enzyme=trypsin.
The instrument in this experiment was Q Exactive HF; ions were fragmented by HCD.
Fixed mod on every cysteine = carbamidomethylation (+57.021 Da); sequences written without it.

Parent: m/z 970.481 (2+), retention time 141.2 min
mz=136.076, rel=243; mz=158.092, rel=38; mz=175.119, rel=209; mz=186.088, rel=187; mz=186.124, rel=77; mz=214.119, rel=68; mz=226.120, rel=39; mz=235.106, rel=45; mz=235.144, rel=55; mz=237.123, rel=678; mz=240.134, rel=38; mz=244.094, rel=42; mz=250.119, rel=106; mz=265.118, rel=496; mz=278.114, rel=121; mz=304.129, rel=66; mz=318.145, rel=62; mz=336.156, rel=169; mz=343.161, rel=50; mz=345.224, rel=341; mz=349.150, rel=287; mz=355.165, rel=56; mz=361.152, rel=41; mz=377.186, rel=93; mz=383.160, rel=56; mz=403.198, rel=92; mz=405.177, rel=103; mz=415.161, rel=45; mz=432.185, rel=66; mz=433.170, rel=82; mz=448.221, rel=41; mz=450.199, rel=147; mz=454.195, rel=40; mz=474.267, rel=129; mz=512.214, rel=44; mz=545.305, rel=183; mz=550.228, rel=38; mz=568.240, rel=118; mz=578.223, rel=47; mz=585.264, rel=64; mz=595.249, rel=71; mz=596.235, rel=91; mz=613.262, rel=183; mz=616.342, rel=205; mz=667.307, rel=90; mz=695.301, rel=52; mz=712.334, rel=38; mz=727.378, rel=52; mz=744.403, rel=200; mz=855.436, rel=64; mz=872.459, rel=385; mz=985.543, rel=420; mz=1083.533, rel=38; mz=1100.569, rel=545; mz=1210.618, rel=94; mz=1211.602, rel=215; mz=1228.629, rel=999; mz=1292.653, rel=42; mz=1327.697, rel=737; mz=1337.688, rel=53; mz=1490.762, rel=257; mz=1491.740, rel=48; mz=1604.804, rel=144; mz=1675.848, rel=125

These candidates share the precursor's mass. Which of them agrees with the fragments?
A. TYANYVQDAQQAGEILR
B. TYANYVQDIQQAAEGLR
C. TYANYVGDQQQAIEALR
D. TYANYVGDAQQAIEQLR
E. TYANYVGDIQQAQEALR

Select B (TYANYVQDIQQAAEGLR).

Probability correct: 99%
Identified fragments: 1228.629 is y11+, 1327.697 is y12+, 237.123 is a2+, 1100.569 is y10+, 265.118 is b2+, 985.543 is y9+, 872.459 is y8+, 345.224 is y3+, 349.150 is internal YAN, 1490.762 is y13+, 136.076 is imm(Y), 1211.602 is y11-NH3+, 175.119 is y1+, 616.342 is y6+, 744.403 is y7+, 186.088 is internal AN, 613.262 is b5+, 545.305 is y5+, 336.156 is b3+, 450.199 is b4+, 1604.804 is y14+, 474.267 is y4+, 1675.848 is y15+, 278.114 is internal NY, 250.119 is internal NY-CO, 1210.618 is y11-H2O+, 596.235 is b5-NH3+, 433.170 is b4-NH3+, 595.249 is b5-H2O+, 432.185 is b4-H2O+, 585.264 is a5+, 855.436 is y8-NH3+, 318.145 is b3-H2O+, 695.301 is b6-NH3+, 727.378 is y7-NH3+, 343.161 is internal VQD, 235.106 is internal YA, 512.214 is internal YANY, 244.094 is internal QD, 448.221 is internal ANYV, 712.334 is b6+, 158.092 is y1-NH3+